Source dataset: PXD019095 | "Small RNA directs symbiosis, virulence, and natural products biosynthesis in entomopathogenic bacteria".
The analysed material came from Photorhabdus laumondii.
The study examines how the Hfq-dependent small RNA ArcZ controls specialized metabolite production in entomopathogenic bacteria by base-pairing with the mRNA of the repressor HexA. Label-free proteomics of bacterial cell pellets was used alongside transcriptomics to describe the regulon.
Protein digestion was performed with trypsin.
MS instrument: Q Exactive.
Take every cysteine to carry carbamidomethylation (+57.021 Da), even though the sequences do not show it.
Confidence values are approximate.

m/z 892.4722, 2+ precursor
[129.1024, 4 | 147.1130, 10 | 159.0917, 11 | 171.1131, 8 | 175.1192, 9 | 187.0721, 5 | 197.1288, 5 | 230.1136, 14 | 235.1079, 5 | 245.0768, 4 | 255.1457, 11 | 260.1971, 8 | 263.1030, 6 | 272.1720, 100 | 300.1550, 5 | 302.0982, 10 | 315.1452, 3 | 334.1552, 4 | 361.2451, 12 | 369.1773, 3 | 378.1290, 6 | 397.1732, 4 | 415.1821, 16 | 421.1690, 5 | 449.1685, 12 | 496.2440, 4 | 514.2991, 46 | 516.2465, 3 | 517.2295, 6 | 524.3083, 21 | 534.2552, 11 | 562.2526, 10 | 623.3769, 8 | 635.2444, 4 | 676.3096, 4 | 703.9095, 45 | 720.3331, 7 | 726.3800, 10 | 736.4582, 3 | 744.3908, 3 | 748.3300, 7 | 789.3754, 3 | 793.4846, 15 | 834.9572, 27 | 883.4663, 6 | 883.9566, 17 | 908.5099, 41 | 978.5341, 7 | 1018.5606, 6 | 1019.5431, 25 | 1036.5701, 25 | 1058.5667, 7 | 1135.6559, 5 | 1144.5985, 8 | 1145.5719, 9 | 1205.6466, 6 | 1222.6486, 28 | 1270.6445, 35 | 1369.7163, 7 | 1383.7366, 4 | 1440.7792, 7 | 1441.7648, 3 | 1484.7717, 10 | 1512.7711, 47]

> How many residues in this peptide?
The peptide has 15 residues.

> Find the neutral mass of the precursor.
1782.930 Da. Working: subtract the proton mass 1.00728 from the m/z, then multiply by 2.

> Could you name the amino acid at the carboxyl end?
Arginine, R.

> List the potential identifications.
DFDALNILRPDLEPR
Probability: 0.99

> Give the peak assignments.
| m/z | ion |
|---|---|
| 175.1192 | y1 |
| 187.0721 | int. DA |
| 235.1079 | a2 |
| 255.1457 | y2-NH3 |
| 263.1030 | b2 |
| 272.1720 | y2 |
| 378.1290 | b3 |
| 421.1690 | a4 |
| 449.1685 | b4 |
| 514.2991 | y4 |
| 534.2552 | a5 |
| 562.2526 | b5 |
| 703.9095 | y12++ |
| 726.3800 | y6 |
| 789.3754 | b7 |
| 834.9572 | y14++ |
| 883.4663 | p-H2O++ |
| 883.9566 | p-NH3++ |
| 978.5341 | y8-NH3 |
| 1058.5667 | b9 |
| 1270.6445 | b11 |
| 1383.7366 | b12 |
| 1484.7717 | a13 |
| 1512.7711 | b13 |
Probable co-eluting peptide: LGEDFWQDGIVYTIK/2 at m/z 892.45, with y1 147.1130, b2 171.1131, y2 260.1971, b3 300.1550, y3 361.2451, b4 415.1821, y4 524.3083, y5 623.3769, y6 736.4582, b6 748.3300, y7 793.4846, y8 908.5099, y9 1036.5701, y10 1222.6486, y11 1369.7163